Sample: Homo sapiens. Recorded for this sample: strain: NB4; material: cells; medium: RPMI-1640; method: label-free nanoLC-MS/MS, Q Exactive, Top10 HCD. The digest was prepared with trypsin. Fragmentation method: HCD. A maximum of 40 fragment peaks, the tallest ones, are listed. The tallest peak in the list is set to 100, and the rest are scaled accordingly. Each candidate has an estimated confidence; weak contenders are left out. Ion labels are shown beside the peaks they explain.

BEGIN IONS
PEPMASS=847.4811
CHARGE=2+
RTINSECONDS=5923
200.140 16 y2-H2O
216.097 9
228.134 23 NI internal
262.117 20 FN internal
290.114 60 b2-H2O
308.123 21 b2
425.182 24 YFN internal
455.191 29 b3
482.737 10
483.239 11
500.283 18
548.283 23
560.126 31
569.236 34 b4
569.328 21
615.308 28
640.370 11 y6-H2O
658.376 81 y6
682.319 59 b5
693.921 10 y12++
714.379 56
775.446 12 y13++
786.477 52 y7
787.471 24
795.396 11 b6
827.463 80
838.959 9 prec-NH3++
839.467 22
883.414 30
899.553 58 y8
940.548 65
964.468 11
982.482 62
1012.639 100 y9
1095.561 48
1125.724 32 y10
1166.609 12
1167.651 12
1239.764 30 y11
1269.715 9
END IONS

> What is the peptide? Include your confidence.
[+43.0058]-TYFNILIKPETLAK [99%]